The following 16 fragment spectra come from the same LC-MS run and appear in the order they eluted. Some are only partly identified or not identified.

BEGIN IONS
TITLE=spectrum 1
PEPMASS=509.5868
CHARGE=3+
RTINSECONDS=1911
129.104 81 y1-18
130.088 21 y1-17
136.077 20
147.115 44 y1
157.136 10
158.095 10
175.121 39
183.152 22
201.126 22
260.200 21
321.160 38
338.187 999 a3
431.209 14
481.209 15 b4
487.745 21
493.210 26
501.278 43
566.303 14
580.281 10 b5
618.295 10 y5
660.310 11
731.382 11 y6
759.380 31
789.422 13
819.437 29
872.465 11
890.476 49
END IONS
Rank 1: HLDDVSQLDNNQK isolated at M+1
Conf.: probable
Molecular formula: C62H100N20O25 | Cleavages seen: 5 of 12 | Neutral mass: 1525.739 Da (M+1 peak)

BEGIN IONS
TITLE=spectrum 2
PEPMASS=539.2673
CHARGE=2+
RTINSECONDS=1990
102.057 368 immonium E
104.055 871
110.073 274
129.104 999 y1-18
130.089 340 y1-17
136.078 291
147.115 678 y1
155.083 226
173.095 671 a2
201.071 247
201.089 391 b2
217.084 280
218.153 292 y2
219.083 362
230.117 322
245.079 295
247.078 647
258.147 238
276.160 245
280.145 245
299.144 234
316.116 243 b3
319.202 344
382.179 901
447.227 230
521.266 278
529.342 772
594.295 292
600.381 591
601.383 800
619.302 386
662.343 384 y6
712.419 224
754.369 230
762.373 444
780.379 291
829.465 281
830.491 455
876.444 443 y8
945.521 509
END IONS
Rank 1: AEDVSDELAK isolated at M+1
Conf.: secure
Molecular formula: C44H73N11O20 | Cleavages seen: 5 of 9 | Neutral mass: 1076.520 Da (M+1 peak)

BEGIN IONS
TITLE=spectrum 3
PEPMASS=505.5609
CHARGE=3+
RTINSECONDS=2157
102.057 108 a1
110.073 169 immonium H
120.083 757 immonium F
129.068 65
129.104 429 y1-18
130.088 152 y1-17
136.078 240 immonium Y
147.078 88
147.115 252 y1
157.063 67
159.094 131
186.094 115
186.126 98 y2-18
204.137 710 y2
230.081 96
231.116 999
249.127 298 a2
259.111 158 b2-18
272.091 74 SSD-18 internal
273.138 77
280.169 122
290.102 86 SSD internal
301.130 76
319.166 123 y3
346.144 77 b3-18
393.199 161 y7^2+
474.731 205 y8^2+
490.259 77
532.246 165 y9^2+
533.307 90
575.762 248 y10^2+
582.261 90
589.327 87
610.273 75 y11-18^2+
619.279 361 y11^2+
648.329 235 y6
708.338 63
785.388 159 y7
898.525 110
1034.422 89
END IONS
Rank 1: EFSSDYHDTLDGK isolated at M+1
Conf.: secure
Molecular formula: C65H92N16O26 | Cleavages seen: 9 of 12 | Neutral mass: 1513.661 Da (M+1 peak)

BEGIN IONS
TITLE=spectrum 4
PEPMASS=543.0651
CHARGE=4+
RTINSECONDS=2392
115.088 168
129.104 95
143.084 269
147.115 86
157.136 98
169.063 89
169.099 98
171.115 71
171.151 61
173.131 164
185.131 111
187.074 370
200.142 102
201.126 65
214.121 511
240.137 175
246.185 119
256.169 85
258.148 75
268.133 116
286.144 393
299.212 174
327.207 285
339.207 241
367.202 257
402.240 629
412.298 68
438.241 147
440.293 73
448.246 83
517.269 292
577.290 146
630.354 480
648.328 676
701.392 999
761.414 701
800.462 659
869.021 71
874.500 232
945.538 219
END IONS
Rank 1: none found
Neutral mass: 2168.231 Da

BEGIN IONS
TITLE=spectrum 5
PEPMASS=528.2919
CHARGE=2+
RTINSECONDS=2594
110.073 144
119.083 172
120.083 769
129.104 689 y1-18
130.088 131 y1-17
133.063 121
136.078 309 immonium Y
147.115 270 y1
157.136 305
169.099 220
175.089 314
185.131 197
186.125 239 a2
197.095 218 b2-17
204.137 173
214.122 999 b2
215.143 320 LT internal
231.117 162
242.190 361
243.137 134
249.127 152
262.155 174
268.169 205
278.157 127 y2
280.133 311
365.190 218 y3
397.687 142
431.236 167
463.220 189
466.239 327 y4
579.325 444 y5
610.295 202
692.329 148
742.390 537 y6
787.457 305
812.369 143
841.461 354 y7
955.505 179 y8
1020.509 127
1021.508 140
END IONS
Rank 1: VNVYLTSMK isolated at M+1
Conf.: secure
Molecular formula: C47H79N11O14S | Cleavages seen: 8 of 8 | Neutral mass: 1054.569 Da (M+1 peak)

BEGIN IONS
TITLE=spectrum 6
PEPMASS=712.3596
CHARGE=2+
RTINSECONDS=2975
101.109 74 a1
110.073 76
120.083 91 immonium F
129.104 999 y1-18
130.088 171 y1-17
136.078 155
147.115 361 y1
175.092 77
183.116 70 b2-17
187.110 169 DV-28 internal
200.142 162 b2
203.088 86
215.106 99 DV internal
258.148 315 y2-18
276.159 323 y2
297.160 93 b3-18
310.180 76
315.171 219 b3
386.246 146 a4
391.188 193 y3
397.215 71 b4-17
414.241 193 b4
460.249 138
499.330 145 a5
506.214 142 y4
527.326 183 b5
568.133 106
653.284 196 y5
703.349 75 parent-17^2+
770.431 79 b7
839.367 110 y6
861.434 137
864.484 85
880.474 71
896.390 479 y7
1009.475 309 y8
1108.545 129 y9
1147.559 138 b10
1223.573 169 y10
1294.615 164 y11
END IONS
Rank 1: KADVIGWFDDEK isolated at M+1
Conf.: secure
Molecular formula: C65H95N15O21 | Cleavages seen: 11 of 11 | Neutral mass: 1422.705 Da (M+1 peak)

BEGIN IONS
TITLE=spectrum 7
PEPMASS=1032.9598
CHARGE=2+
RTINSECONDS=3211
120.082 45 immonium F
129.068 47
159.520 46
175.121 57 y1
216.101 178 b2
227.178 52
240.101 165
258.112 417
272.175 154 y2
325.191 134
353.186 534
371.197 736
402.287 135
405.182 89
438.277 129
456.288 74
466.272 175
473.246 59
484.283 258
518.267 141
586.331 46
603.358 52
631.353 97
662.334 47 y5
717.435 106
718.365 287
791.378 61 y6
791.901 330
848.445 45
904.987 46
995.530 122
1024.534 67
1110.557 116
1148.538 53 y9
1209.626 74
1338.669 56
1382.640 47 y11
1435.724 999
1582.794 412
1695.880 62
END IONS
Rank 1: TNYSDTSFDEIENFEPR isolated at M+1
Conf.: probable
Molecular formula: C89H126N22O35 | Cleavages seen: 7 of 16 | Neutral mass: 2063.905 Da (M+1 peak)

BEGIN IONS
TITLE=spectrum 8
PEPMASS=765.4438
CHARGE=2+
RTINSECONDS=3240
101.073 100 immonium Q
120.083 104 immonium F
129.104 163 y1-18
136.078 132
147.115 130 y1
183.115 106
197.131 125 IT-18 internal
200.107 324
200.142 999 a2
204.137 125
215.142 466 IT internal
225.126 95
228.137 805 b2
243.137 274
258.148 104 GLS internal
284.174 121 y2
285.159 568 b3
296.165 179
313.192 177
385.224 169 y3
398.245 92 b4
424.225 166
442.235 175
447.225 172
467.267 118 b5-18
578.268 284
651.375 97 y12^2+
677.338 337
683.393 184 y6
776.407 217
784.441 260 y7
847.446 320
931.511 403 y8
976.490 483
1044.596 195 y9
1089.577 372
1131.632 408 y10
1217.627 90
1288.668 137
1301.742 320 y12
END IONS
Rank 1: NIGLSLFTGQITHK isolated at M+1
Conf.: secure
Molecular formula: C69H113N19O20 | Cleavages seen: 10 of 13 | Neutral mass: 1528.873 Da (M+1 peak)

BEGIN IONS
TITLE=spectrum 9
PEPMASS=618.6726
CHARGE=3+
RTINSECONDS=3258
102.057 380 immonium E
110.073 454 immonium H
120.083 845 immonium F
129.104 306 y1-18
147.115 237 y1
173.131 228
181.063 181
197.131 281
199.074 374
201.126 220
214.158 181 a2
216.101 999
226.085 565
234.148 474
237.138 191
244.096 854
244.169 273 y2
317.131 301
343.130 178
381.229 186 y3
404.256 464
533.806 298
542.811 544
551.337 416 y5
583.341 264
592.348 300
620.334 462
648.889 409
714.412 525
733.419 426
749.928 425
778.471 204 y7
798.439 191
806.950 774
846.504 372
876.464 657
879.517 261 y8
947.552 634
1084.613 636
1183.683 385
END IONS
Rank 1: QLFDEVELTNIAVHPK isolated at M+1
Conf.: probable
Molecular formula: C84H133N21O26 | Cleavages seen: 6 of 15 | Neutral mass: 1852.996 Da (M+1 peak)

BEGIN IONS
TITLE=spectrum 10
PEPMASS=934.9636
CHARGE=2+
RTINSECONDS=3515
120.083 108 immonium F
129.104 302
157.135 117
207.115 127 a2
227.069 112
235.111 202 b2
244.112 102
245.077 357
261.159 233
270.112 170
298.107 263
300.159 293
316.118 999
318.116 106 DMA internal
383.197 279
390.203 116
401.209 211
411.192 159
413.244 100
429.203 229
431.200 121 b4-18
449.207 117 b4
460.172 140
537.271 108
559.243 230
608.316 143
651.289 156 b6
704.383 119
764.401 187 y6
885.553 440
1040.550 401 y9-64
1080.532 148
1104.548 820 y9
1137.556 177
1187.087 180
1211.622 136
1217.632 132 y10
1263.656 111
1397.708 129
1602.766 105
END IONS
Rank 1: SFVDMALPENSLEM(ox)LR isolated at M+1
Conf.: probable
Molecular formula: C80H130N20O27S2 | Cleavages seen: 5 of 15 | Neutral mass: 1867.913 Da (M+1 peak)

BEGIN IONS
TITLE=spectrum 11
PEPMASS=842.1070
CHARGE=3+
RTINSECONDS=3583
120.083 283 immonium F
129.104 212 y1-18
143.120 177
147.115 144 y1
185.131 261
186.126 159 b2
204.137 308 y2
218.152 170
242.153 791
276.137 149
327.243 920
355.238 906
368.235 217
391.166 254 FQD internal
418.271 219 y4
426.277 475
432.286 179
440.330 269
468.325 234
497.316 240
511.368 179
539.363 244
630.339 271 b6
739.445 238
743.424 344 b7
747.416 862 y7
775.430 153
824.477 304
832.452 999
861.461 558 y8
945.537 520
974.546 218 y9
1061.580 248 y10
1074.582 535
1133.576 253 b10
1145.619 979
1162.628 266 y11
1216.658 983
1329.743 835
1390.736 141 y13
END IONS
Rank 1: GKEIAMIFQDPMTSLNPTMTIGK isolated at M+1
Conf.: secure
Molecular formula: C110H183N27O34S3 | Cleavages seen: 12 of 22 | Neutral mass: 2523.299 Da (M+1 peak)

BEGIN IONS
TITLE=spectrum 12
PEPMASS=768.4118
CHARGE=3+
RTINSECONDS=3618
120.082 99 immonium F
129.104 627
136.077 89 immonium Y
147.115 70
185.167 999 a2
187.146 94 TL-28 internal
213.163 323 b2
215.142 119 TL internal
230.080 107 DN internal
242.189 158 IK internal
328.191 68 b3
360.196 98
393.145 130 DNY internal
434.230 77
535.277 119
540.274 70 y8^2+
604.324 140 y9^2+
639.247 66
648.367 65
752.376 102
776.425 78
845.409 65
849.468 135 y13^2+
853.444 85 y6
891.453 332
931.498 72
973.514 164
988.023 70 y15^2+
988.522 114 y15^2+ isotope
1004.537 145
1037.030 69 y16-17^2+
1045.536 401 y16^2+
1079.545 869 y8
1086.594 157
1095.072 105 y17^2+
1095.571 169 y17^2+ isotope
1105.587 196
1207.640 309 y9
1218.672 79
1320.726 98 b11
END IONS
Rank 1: IVDNYYTLIKPETPFFWR isolated at M+1
Conf.: secure
Molecular formula: C113H160N24O28 | Cleavages seen: 8 of 17 | Neutral mass: 2302.214 Da (M+1 peak)

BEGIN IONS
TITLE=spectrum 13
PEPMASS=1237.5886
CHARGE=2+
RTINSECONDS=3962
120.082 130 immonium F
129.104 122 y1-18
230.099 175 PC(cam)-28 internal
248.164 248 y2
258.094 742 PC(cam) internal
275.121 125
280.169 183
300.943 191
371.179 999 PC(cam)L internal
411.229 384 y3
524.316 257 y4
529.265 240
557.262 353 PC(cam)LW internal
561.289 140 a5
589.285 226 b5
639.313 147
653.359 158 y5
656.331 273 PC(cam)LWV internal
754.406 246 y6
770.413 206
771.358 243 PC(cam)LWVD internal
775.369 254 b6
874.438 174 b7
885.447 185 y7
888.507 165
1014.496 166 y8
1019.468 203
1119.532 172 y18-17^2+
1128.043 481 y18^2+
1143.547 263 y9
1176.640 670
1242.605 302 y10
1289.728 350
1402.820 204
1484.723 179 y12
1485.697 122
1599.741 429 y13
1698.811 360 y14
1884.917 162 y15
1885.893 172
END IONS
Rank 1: FAPC(cam)LWVDNQVEEMTELYTK isolated at M+1
Conf.: secure
Molecular formula: C111H165N25O35S2 | Cleavages seen: 14 of 19 | Neutral mass: 2473.163 Da (M+1 peak)

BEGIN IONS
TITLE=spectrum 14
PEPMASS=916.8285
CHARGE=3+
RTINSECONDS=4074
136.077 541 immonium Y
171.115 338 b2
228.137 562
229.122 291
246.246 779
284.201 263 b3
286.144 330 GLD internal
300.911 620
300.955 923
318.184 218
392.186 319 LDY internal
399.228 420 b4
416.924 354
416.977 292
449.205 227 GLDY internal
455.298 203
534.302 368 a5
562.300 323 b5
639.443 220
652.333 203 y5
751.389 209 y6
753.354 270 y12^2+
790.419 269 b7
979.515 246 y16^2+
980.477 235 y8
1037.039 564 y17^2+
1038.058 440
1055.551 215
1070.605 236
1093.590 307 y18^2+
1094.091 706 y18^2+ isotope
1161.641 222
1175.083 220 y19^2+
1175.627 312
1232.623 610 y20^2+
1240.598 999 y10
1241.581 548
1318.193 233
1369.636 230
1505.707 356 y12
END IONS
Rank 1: LGLDYIDLLLIHQPYNDVYGAWR isolated at M+1
Conf.: secure
Molecular formula: C130H191N31O35 | Cleavages seen: 11 of 22 | Neutral mass: 2747.464 Da (M+1 peak)

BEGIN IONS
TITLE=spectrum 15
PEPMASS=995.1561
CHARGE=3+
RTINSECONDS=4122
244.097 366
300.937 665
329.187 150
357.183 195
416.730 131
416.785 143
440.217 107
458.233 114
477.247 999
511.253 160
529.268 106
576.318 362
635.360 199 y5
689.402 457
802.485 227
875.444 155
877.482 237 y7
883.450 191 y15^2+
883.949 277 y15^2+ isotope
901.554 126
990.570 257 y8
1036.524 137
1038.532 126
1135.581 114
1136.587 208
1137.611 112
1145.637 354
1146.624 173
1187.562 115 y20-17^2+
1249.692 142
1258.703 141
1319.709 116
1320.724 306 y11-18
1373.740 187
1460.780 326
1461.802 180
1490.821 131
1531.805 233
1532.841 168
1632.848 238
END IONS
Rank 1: INFSEISDYM(ox)PTNDNSFIEIFNQVK isolated at M+2
Conf.: uncertain
Neutral mass: 2982.446 Da (M+2 peak)

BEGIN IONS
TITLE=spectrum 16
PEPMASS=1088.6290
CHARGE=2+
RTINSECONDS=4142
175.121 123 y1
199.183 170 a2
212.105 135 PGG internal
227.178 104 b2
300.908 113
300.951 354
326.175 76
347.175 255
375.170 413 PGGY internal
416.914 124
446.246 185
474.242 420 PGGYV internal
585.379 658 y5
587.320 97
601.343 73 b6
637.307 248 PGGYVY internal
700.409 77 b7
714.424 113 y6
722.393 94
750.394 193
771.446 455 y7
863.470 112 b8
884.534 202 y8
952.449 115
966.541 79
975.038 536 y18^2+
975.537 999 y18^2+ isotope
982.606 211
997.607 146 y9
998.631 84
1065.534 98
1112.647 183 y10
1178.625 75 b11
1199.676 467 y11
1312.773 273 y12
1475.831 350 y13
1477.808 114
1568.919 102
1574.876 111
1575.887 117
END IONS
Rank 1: LLPGGYVYLSDLLGEPSILR isolated at M+1
Conf.: secure
Molecular formula: C102H163N23O29 | Cleavages seen: 12 of 19 | Neutral mass: 2175.243 Da (M+1 peak)

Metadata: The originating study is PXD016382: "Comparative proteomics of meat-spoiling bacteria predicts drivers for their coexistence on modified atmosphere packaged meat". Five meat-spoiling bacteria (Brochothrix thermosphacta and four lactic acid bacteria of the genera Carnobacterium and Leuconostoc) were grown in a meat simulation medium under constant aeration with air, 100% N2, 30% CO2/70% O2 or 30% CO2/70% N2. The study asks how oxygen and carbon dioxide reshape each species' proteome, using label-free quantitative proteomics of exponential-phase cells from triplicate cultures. Sample conditions: material: bacterial cells; medium: meat simulation medium; time: exponential growth phase. Digestion enzyme: trypsin. How were the spectra acquired? On Q Exactive HF-X, using HCD.